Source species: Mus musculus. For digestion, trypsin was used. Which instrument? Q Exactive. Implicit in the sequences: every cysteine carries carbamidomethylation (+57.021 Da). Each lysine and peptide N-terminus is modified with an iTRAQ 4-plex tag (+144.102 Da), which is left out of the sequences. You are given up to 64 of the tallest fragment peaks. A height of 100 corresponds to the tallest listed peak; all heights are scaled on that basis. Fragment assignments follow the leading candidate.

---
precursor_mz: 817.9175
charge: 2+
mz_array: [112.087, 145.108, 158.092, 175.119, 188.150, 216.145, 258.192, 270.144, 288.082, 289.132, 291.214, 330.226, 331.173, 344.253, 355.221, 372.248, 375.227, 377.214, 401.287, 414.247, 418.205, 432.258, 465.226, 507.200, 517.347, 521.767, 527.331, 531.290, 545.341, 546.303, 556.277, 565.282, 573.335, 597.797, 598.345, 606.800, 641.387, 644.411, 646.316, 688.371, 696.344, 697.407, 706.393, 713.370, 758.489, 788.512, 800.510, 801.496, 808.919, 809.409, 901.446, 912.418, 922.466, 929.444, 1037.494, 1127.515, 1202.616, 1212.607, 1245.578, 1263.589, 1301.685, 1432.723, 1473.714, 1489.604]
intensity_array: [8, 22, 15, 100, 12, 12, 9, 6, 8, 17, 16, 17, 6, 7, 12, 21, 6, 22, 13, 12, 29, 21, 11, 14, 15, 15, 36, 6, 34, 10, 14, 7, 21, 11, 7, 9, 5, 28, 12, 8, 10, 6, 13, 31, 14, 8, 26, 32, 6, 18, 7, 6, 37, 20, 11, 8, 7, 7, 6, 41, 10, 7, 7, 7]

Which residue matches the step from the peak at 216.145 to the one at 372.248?
Gap: 156.103 | Match: arginine (R) | Residue mass: 156.101

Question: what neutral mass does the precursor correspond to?
1633.820 Da, the result of (m/z minus 1.00728) times 2.

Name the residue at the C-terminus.
The residue is arginine (R).

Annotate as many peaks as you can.
y1 175.119
y6 706.393
y8 922.466
y9 1037.494
y11 1263.589
b1 216.145
b2 372.248
b4 598.345
b5 713.370
b7 929.444
b7++ 465.226
b8++ 521.767
b9++ 565.282
y1-NH3 158.092
y2-NH3 289.132
y11-H2O 1245.578
b2-NH3 355.221
b5-NH3 696.344
b7-NH3 912.418
b9-H2O++ 556.277
b10-H2O 1212.607
b10-H2O++ 606.800
a1 188.150
a2 344.253
a7 901.446
precursor-H2O++ 808.919
precursor-NH3++ 809.409
imm R-NH3 112.087
tag ion 145.108

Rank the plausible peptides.
ARPEDSELSTVMR (confidence 99%)

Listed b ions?
b1, b2, b4, b5, b7, b8 and b9.

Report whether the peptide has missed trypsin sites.
None.

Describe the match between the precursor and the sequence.
Using the theoretical m/z of 817.9181, one obtains an error of -0.7 ppm.

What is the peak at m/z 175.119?
That peak, m/z 175.119, is y1: the last residue (R), charge 1+.